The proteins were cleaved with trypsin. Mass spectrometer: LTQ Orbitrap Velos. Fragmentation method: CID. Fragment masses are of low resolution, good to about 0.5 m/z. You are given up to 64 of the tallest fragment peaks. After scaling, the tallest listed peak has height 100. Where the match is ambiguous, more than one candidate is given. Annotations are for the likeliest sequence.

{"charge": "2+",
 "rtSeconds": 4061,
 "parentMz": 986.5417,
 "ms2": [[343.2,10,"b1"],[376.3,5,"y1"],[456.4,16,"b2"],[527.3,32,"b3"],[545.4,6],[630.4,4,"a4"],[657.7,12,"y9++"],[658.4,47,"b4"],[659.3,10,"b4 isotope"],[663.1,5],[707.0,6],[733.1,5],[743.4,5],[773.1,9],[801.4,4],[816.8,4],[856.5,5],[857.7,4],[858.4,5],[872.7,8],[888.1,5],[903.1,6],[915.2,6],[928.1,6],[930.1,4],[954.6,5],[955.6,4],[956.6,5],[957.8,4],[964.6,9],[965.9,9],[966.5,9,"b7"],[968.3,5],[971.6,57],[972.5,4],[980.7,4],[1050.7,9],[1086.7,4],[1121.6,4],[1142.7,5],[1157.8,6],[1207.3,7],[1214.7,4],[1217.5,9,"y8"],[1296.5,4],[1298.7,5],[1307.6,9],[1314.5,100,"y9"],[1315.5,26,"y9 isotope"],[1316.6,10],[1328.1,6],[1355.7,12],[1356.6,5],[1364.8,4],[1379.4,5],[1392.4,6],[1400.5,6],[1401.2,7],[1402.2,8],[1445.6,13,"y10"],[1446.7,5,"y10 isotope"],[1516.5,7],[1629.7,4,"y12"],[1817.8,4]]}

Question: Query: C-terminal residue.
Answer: Residue: lysine (K).

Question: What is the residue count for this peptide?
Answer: It contains 13 residues.

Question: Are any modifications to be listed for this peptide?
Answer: Yes; a TMT 6/10/11-plex tag on the N-terminus, N-ethylmaleimide on C10 and a TMT 6/10/11-plex tag on K13.

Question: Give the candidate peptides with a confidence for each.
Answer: {"[TMT6plex]-LLAMPPNETC[Nethylmaleimide]TAK[TMT6plex]": "very high, 99%"}